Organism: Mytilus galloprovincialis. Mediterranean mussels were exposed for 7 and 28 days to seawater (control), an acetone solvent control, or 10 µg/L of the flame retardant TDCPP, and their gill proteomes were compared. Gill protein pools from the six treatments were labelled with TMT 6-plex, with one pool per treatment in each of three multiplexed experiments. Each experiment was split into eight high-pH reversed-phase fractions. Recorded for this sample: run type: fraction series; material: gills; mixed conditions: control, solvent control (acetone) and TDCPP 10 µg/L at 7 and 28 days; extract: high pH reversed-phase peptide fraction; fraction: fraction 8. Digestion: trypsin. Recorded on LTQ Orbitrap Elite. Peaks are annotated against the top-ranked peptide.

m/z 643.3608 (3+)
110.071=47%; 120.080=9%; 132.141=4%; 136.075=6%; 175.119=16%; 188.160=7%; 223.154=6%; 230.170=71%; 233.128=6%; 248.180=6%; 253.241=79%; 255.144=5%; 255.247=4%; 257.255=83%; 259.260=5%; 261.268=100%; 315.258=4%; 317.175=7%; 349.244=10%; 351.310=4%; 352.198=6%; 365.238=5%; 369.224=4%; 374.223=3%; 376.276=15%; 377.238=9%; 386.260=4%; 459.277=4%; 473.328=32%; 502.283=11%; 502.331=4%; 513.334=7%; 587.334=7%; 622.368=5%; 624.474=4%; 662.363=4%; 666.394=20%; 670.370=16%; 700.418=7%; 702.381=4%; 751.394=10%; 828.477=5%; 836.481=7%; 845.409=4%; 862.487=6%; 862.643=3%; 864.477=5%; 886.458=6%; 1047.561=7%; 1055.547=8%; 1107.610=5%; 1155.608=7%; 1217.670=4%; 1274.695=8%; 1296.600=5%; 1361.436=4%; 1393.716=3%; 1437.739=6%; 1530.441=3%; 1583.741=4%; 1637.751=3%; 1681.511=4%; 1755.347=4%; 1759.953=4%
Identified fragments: 175.119 y1 +R | 369.224 y3 +PP | 666.394 y6 +PVT | 377.238 b1 +(tmt)-F | 751.394 b5 | 864.477 b6 +L | 255.144 y2-NH3 | 352.198 y3-NH3 | 862.487 y8-NH3 | 1047.561 y10-NH3 | 1217.670 y12-NH3 | 1274.695 y13-NH3 | 1437.739 y14-NH3 | 349.244 a1 | 836.481 a6 | 120.080 imm. F | 136.075 imm. Y | 230.170 intact tag
What it could be:
#1 (tmt)-FPYGGLNAGRPVTPPR: high, 90%
Molecular formula: C86[13C]4H139N24[15N]O22; Calculated monoisotopic mass: 1927.0631 Da; Precursor mass error: -1.3 ppm; Bond coverage: 6 of 15; Protein: Serine/threonine-protein phosphatase (MGAL_10B033404, A0A8B6EJ43); Position in protein: 304-319; Neutral mass: 1927.061 Da